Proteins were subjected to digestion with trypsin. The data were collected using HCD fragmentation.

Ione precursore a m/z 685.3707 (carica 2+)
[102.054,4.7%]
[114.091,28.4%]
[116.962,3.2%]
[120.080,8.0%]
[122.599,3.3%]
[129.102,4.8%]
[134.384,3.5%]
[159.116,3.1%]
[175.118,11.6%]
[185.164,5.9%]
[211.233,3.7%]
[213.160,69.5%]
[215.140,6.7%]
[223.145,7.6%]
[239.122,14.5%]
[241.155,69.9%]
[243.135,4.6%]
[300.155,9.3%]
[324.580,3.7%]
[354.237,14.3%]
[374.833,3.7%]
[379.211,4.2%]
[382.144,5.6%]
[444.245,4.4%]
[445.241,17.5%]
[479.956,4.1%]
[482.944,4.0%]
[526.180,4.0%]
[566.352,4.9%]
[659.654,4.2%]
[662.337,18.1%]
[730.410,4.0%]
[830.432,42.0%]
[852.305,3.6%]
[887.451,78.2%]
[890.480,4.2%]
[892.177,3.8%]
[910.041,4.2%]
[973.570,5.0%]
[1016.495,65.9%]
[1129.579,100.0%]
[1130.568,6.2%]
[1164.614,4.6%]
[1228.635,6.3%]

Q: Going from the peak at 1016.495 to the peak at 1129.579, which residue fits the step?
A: That is a gap of 113.084, so it matches leucine or isoleucine (L/I) (residue mass 113.084).

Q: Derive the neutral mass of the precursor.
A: 1368.727 Da, calculated as (m/z − 1.00728) × 2.

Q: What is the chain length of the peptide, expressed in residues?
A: Residues: 12.

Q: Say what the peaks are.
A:
175.118,y1 +R
379.211,y3 +GF
662.337,y5 +PW
830.432,y7 +PA
887.451,y8 +G
1016.495,y9 +E
1129.579,y10 +L
1228.635,y11 +V
241.155,b2 +[+42.0106]-VV
354.237,b3 +L
223.145,b2-H2O
114.091,a1
213.160,a2
215.140,internal LE-CO
243.135,internal LE
300.155,internal LEG
102.054,E immonium
120.080,F immonium

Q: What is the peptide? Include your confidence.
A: [+42.0106]-VVLEGPAPWGFR
Posterior probability: 0.99